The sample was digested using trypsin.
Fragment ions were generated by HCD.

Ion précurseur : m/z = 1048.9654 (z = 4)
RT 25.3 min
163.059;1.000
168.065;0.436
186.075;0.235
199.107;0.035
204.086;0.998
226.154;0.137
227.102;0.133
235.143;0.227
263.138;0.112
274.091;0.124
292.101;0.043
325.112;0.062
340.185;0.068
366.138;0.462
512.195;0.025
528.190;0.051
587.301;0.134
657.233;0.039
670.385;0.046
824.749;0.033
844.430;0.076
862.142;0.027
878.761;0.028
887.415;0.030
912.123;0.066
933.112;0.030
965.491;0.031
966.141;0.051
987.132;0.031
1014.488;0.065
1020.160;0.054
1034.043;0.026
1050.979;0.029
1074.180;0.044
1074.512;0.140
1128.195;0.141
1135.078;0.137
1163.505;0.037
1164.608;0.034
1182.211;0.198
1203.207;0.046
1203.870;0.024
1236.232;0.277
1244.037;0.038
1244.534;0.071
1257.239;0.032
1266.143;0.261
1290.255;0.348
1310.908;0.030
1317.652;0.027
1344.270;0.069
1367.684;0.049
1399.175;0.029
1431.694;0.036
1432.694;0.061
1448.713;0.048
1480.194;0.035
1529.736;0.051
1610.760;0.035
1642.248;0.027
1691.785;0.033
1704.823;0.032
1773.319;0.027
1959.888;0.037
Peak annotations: 168.065 = HexNAc-2H2O | 186.075 = HexNAc-H2O | 199.107 = PE-CO internal | 204.086 = HexNAc | 226.154 = PK internal | 227.102 = PE internal | 235.143 = a2 | 263.138 = b2 | 340.185 = PEL internal | 366.138 = HexHexNAc | 528.190 = Hex2HexNAc | 587.301 = y5 | 844.430 = Y1³⁺ | 912.123 = Y2³⁺ | 966.141 = Y3³⁺ | 1020.160 = Y4³⁺ | 1034.043 = b19²⁺ | 1074.180 = Y5³⁺ | 1074.512 = Y5³⁺+i | 1164.608 = Y0²⁺ | 1266.143 = Y1²⁺ | 1317.652 = y12 | 1367.684 = Y2²⁺ | 1448.713 = Y3²⁺ | 1529.736 = Y4²⁺ | 1610.760 = Y5²⁺
Shortlist: {"VYPELPKPSISSNNSKPVEDK carrying about 1865 Da of N-glycan of unsettled composition": "fairly confident, 90%"}
Neutral mass: 4191.832 Da